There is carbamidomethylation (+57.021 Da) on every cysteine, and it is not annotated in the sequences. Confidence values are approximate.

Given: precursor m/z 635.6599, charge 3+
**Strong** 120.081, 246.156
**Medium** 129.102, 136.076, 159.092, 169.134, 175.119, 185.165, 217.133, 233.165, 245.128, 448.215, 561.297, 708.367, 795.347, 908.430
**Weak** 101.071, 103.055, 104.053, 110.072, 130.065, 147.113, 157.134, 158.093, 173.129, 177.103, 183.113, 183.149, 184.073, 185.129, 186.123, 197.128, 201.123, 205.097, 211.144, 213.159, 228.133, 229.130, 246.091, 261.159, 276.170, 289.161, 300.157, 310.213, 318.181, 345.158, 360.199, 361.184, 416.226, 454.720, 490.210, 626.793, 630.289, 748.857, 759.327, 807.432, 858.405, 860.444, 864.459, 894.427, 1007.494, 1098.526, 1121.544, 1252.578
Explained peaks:
175.119	y1 +R
246.156	y2 +A
361.184	y3 +D
448.215	y4 +S
561.297	y5 +I
708.367	y6 +F
807.432	y7 +V
864.459	y8 +G
205.097	b2 +FG
318.181	b3 +I
894.427	b8
1098.526	b10 +FG
158.093	y1-NH3
229.130	y2-NH3
177.103	a2
173.129	internal IS-CO
183.113	internal IS-H2O
201.123	internal IS
233.165	internal IF-CO
261.159	internal IF
276.170	internal FK
120.081	F immonium
Top hit: FGIFKEDGFGVFISDAR
Estimated confidence: firm
PTMs: none; Chemical formula: C90H129N21O25; Calculated monoisotopic mass: 1903.9468 Da; Cleavages seen: 11 of 16; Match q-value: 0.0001; Protein match: Mitochondrial outer membrane beta-barrel protein Tob55 (tob55, V5IKW7); Order not shown by the fragments: F1-G2, F4-G8

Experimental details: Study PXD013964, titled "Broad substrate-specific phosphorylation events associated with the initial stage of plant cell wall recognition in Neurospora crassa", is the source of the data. The sample comes from Neurospora crassa. Recorded for this sample: strain: FGSC 2489; genotype: wild type; medium: Vogel's salts, pre-grown on 2% sucrose; treatment: glucomannodextrins; dose: 2 mM; time: 2 minute. The proteins underwent trypsin digestion. Instrument: Q Exactive.